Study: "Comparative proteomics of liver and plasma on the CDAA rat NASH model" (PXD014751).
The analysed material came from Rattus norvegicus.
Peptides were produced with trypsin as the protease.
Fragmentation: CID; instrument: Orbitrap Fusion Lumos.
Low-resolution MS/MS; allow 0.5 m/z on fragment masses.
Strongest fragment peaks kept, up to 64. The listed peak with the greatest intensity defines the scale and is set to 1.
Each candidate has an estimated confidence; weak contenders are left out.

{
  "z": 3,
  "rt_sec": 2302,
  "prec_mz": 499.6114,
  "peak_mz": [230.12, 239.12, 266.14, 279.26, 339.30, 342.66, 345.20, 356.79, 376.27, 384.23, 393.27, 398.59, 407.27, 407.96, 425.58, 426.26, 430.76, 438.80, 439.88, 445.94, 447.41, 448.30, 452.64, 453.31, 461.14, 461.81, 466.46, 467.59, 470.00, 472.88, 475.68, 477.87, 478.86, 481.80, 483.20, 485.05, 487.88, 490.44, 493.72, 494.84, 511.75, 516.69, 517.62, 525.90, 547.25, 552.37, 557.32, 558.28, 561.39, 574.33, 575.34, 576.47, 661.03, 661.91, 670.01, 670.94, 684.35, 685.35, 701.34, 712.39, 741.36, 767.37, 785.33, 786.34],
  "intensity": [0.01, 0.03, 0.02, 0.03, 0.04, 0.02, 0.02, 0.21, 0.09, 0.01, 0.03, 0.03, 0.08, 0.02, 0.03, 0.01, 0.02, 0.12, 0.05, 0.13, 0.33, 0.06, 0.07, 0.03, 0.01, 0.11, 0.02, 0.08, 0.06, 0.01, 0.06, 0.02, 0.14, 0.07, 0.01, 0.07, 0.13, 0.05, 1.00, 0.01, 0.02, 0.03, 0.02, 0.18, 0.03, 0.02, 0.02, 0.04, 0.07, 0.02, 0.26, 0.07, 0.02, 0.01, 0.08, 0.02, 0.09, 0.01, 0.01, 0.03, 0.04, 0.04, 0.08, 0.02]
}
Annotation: [(345.20, "b1"), (356.79, "y4^2+"), (376.27, "y1"), (393.27, "b5^2+"), (407.27, "y5^2+"), (447.41, "y2"), (448.30, "y2 iso1"), (461.81, "b6^2+"), (493.72, "p-H2O^3+"), (525.90, "b7^2+"), (547.25, "b3"), (557.32, "y3-H2O"), (558.28, "y3-NH3"), (561.39, "b8^2+"), (575.34, "y3"), (576.47, "y3 iso1"), (684.35, "b4"), (685.35, "b4 iso1"), (712.39, "y4"), (767.37, "b5-H2O"), (785.33, "b5"), (786.34, "b5 iso1")]
Assignment: (+229.16)-DTTHTHQAK(+229.16) (very strong, 99%)
Precursor mass error: -1.7 ppm | Share of listed intensity explained: 63% | Cleavages seen: 7 of 8 | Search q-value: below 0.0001 | Neutral mass: 1495.812 Da